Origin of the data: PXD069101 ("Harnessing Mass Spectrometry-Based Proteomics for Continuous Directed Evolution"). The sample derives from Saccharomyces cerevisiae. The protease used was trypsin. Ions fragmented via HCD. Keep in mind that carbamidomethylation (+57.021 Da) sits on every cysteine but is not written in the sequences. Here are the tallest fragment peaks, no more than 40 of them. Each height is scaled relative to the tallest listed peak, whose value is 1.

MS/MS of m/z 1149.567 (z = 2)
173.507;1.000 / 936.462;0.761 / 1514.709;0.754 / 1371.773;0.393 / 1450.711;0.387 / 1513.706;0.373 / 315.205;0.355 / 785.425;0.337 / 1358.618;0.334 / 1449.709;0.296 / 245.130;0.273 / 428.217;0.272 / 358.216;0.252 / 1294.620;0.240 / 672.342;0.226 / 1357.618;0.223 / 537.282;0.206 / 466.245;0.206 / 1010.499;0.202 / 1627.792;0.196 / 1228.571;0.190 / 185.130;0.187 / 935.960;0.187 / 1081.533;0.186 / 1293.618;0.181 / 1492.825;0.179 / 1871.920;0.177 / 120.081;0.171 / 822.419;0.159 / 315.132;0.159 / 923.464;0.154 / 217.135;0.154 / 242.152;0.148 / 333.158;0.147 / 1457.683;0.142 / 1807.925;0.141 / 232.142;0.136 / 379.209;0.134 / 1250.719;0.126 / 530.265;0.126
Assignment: LAGADPFLGVEM(ox)ASTGEVASFGR
Reliability: 0.99
Runners-up: -
Modifications: oxidation on M12
Elemental formula: C100H156N26O34S
Theoretical neutral mass: 2297.0998 Da
Matched intensity: 53%
Neutral mass: 2297.119 Da
Order taken from the database: L1-A2, A4-D5, P6-F7, G9-V10, G16-V18, G22-R23
Peak identities:
120.081,immonium F
185.130,b2
232.142,y2
242.152,b3
315.132,internal-AGAD
358.216,internal-PFL
379.209,y3
428.217,b5
466.245,y4
537.282,y5
672.342,b7
785.425,b8
822.419,y8
923.464,y9
935.960,y18^2
1010.499,y10
1081.533,y11
1228.571,y12
1293.618,y13-64
1294.620,y13-64 iso1
1357.618,y13
1358.618,y13 iso1
1449.709,y15-64
1450.711,y15-64 iso1
1513.706,y15